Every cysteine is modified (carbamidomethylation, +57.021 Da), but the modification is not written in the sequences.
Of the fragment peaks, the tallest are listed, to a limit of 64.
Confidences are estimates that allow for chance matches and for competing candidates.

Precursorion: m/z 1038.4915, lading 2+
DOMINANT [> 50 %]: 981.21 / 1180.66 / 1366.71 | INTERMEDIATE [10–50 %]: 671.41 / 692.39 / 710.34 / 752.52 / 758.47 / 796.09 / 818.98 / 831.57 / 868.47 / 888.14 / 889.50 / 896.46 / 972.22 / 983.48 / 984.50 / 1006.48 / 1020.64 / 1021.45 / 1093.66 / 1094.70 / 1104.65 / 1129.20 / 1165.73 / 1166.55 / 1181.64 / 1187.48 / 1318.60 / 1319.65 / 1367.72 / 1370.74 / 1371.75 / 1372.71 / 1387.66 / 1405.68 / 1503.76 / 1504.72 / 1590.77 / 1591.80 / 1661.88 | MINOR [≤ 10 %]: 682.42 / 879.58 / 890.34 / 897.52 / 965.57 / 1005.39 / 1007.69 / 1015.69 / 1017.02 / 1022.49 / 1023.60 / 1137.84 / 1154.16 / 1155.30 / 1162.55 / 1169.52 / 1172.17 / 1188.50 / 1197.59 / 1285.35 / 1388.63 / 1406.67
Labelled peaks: y6 (671.41), a6 (682.42), b6-H2O (692.39), b6 (710.34), y13(2+) (752.52), y7 (758.47), y14(2+) (796.09), y15(2+) (831.57), a7 (868.47), y16(2+) (888.14), y8 (889.50), y8 M+1 (890.34), b7 (896.46), b7 M+1 (897.52), b8-H2O (965.57), y17(2+) (981.21), b8 (983.48), b8 M+1 (984.50), y10 (1093.66), y10 M+1 (1094.70), b10-H2O (1169.52), y11 (1180.66), y11 M+1 (1181.64), b10 (1187.48), b10 M+1 (1188.50), b11 (1318.60), b11 M+1 (1319.65), y12 (1366.71), y12 M+1 (1367.72), b12-H2O (1387.66), b12 (1405.68), b12 M+1 (1406.67), y13 (1503.76), y13 M+1 (1504.72), y14 (1590.77), y14 M+1 (1591.80), y15 (1661.88)
Putative peptide: DWLASHWSGFMSPAQLSR
Match probability: 99%
Modified residues: none
Calculated monoisotopic mass: 2074.9683 Da
Intensity explained: 75%
Cleavages seen: 11 of 17
Source protein: 2-oxoglutarate dehydrogenase, mitochondrial (CHLRE_12g537200v5, A0A2K3D581)
Species: Chlamydomonas reinhardtii
Measured neutral mass: 2074.968 Da
Residues the ladder does not order: G9-F10, P13-R18

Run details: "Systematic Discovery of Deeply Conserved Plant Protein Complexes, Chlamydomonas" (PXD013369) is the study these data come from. The biological material was derived from Chlamydomonas reinhardtii. The sample: run type: fraction series; material: whole cells; fraction: 50. The protein sample was treated with trypsin for digestion. Precursors were fragmented using CID. Fragment tolerance: 0.5 m/z.